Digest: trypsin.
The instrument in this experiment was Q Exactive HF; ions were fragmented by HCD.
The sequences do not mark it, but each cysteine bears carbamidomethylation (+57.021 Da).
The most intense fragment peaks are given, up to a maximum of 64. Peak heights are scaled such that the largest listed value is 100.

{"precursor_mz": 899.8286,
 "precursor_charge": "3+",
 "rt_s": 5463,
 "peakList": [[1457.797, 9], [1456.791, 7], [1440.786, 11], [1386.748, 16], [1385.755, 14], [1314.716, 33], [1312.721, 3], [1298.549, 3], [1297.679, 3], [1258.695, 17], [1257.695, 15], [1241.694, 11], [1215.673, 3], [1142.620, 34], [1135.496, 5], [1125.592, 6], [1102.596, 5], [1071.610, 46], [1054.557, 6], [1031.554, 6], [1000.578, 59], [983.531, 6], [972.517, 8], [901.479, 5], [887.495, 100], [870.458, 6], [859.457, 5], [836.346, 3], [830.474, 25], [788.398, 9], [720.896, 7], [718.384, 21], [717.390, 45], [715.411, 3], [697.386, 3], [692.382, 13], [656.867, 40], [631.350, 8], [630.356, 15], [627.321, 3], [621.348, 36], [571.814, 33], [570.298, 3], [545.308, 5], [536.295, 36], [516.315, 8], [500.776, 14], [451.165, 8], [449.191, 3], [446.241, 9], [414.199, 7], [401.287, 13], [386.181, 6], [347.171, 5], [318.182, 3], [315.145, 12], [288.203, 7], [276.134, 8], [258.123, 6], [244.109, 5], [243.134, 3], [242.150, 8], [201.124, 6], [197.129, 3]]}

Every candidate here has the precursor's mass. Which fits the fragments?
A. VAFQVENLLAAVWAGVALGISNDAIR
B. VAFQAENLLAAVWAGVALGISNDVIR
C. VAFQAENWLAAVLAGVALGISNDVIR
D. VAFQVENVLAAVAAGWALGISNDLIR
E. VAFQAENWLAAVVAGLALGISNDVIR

Option D: VAFQVENVLAAVAAGWALGISNDLIR. The counts of b and y ions that match are 6 for A, 3 for B, 3 for C, 21 for D and 3 for E.

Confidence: high
Identified fragments:
201.124	IS internal
242.150	AAV internal
244.109	GW internal
258.123	WA internal
276.134	FQ internal
288.203	y2
315.145	AGW internal
318.182	b3
347.171	AFQ internal
386.181	AAGW internal
401.287	y3
446.241	b4
516.315	y4
545.308	b5
630.356	y5
717.390	y6
788.398	b7
830.474	y7
887.495	y8
1000.578	y9
1054.557	b10-NH3
1071.610	y10
1125.592	b11-NH3
1142.620	b11
1241.694	b12
1257.695	y11
1258.695	y11 M+1
1297.679	y12-NH3
1312.721	b13
1314.716	y12
1385.755	y13
1386.748	y13 M+1
1440.786	b15
1456.791	y14
1457.797	y14 M+1